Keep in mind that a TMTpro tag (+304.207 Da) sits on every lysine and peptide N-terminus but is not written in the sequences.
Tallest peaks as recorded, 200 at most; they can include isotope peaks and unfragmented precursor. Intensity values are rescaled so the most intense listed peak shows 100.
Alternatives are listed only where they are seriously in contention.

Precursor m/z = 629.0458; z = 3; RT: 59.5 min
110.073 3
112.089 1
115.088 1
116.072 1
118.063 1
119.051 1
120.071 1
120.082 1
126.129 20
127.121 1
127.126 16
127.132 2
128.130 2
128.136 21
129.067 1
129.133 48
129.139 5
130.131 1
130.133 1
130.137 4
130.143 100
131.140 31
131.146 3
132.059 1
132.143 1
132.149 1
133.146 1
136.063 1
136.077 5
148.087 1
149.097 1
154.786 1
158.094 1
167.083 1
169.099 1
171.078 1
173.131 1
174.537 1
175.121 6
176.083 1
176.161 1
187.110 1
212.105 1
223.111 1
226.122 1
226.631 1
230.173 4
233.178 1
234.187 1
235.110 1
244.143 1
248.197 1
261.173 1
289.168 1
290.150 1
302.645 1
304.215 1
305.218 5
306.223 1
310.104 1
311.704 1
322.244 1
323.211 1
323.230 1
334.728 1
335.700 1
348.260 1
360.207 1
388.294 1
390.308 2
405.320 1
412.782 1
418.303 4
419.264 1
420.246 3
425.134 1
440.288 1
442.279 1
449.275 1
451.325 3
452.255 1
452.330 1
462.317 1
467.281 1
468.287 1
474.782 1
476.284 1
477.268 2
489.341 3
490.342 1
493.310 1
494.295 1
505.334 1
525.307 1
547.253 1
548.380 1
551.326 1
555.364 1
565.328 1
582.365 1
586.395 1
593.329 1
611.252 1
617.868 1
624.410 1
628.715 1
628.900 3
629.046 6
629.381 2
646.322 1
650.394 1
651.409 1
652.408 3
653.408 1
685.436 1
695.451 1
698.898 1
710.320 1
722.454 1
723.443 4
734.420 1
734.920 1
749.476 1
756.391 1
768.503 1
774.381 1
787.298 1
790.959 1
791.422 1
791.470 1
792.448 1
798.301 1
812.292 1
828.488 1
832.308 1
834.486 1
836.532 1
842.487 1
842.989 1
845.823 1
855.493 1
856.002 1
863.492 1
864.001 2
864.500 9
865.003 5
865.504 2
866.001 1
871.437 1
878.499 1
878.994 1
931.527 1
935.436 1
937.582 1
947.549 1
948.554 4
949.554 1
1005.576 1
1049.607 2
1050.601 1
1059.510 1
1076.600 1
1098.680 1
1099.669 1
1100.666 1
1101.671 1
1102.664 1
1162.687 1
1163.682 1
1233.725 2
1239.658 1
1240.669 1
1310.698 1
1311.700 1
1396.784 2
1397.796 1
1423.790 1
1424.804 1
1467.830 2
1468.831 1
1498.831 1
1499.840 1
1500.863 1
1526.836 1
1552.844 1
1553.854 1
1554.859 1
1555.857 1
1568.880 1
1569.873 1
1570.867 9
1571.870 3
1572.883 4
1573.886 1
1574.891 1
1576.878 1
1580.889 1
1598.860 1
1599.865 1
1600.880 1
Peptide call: LAYAITPEKDR (prob. 99%)
Monoisotopic mass: 1884.0966 Da; Species: Mus musculus; Measured neutral mass: 1884.116 Da; Stretches of unproven order: P7-E8
Interpreted peaks: 130.143 (reporter ion), 129.133 (reporter ion), 131.140 (reporter ion), 128.136 (reporter ion), 126.129 (reporter ion), 127.126 (reporter ion), 175.121 (y1), 629.046 (precursor+++), 136.077 (imm Y), 305.218 (cleaved tag), 129.139 (reporter ion), 948.554 (y5), 130.137 (reporter ion), 418.303 (b1), 723.443 (b4), 489.341 (b2), 652.408 (b3), 131.146 (reporter ion), 1467.830 (y10), 1396.784 (y9), 1233.725 (y8), 127.132 (reporter ion), 1049.607 (y6), 629.381 (precursor+++ isotope), 390.308 (a1), 128.130 (reporter ion), 1162.687 (y7), 132.143 (reporter ion), 836.532 (b5), 931.527 (y5-NH3), 1397.796 (y9 isotope), 474.782 (y5++), 949.554 (y5 isotope), 130.131 (reporter ion), 722.454 (y3), 734.920 (y10++ isotope), 937.582 (b6), 734.420 (y10++), 158.094 (y1-NH3), 112.089 (imm R-NH3), 624.410 (a3), 525.307 (y6++), 1468.831 (y10 isotope), 695.451 (a4), 127.121 (reporter ion), 653.408 (b3 isotope), 130.133 (reporter ion), 133.146 (reporter ion), 306.223 (cleaved tag isotope), 1050.601 (y6 isotope), 698.898 (y9++), 132.149 (reporter ion), 1163.682 (y7 isotope), 490.342 (b2 isotope), 290.150 (y2)

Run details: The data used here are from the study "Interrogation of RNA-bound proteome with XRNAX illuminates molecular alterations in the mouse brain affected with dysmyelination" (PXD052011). The sample was prepared from Mus musculus. Conditions of this sample: material: whole brain. Peptides were produced with trypsin as the protease. Acquisition details: instrument Q Exactive HF-X, fragmentation HCD.